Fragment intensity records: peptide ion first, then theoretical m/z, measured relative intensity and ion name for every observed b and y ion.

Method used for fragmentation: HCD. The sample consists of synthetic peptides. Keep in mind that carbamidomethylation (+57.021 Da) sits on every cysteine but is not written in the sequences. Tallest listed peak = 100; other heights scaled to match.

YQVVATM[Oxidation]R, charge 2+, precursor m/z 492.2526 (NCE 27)
175.119 2% y1;
292.129 99% b2;
297.157 1% y5 2+;
322.154 2% y2;
346.692 1% y6 2+;
391.198 23% b3;
410.721 2% y7 2+;
423.202 7% y3;
490.266 2% b4;
494.239 28% y4;
561.303 1% b5;
593.308 56% y5;
692.376 100% y6;
820.435 4% y7

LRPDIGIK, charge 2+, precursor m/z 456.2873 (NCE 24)
147.113 48% y1;
260.197 8% y2;
270.192 9% b2;
298.182 1% b5 2+;
317.218 7% y3;
321.695 1% y6 2+;
326.692 5% b6 2+;
383.235 2% b7 2+;
399.745 2% y7 2+;
430.302 83% y4;
482.272 100% b4;
595.356 6% b5;
642.382 19% y6;
652.378 50% b6;
765.462 65% b7

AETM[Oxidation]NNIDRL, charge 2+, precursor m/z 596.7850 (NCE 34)
132.102 3% y1;
201.087 41% b2;
288.203 37% y2;
302.135 11% b3;
403.230 47% y3;
446.221 8% y7 2+;
449.170 3% b4;
496.745 13% y8 2+;
516.314 35% y4;
561.266 3% y9 2+;
630.357 41% y5;
744.400 100% y6;
891.435 25% y7;
992.483 29% y8

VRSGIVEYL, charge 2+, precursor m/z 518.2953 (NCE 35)
132.102 20% y1;
256.177 2% b2;
295.165 23% y2;
306.695 1% b6 2+;
343.209 1% b3;
371.216 1% b7 2+;
400.230 2% b4;
424.208 1% y3;
513.314 19% b5;
612.383 27% b6;
741.425 100% b7;
904.489 13% b8

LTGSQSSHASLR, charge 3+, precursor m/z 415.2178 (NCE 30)
175.119 16% y1;
215.139 21% b2;
288.203 4% y2;
292.169 9% y5 2+;
335.685 4% y6 2+;
375.235 16% y3;
379.201 11% y7 2+;
443.230 11% y8 2+;
446.272 29% y4;
486.746 33% y9 2+;
487.251 13% b5;
515.257 100% y10 2+;
565.781 76% y11 2+;
583.331 27% y5;
670.363 27% y6;
757.395 53% y7;
885.454 8% y8;
972.486 3% y9

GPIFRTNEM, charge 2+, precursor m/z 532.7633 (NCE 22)
150.058 63% y1;
155.081 47% b2;
268.166 39% b3;
279.101 12% y2;
458.238 77% b8 2+;
504.253 40% y8 2+;
571.335 17% b5;
650.293 28% y5;
672.383 15% b6;
786.426 25% b7;
797.361 100% y6;
910.445 43% y7;
915.468 59% b8

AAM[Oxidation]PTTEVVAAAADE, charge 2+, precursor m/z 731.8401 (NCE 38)
143.081 53% b2;
148.060 68% y1;
263.087 100% y2;
290.117 28% b3;
334.124 17% y3;
405.162 8% y4;
476.199 5% y5;
488.217 3% b5;
589.265 3% b6;
718.308 35% b7;
817.376 72% b8;
916.444 20% b9;
987.482 10% b10

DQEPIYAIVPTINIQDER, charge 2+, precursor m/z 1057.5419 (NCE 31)
175.119 2% y1;
244.093 13% b2;
304.162 11% y2;
373.135 12% b3;
419.188 2% y3;
470.188 5% b4;
543.283 1% y9 2+;
547.247 2% y4;
583.272 5% b5;
592.817 1% y10 2+;
660.331 2% y5;
746.336 7% b6;
766.409 1% y13 2+;
774.374 8% y6;
817.373 13% b7;
871.478 1% y15 2+;
887.458 2% y7;
930.457 10% b8;
988.506 2% y8;
1029.525 4% b9;
1085.559 100% y9;
1184.627 36% y10;
1297.711 19% y11;
1368.748 17% y12;
1531.812 8% y13;
1644.896 1% y14;
1741.948 2% y15

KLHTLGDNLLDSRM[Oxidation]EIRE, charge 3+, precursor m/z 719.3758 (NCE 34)
148.060 12% y1;
242.186 23% b2;
304.162 8% y2;
379.245 38% b3;
417.246 71% y3;
440.238 5% b8 2+;
468.732 100% y7 2+;
480.293 10% b4;
496.780 4% b9 2+;
526.245 3% y8 2+;
546.288 8% y4;
582.788 2% y9 2+;
593.377 8% b5;
639.330 59% y10 2+;
693.324 3% y5;
696.351 27% y11 2+;
753.865 3% y12 2+;
765.425 7% b7;
782.375 38% y13 2+;
838.917 40% y14 2+;
849.425 5% y6;
870.441 4% b15 2+;
879.468 5% b8;
889.441 71% y15 2+;
926.983 21% b16 2+;
936.457 6% y7;
957.971 18% y16 2+;
992.552 3% b9;
1014.513 6% y17 2+;
1220.663 8% b11

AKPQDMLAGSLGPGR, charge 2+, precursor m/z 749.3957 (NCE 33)
175.119 53% y1;
200.139 11% b2;
329.193 8% y3;
386.215 21% y4;
499.299 4% y5;
586.331 7% y6;
643.352 45% y7;
649.830 100% y13 2+;
713.877 9% y14 2+;
714.389 77% y8;
827.473 36% y9;
958.514 26% y10;
999.493 3% b10;
1073.541 60% y11;
1201.599 15% y12;
1298.652 43% y13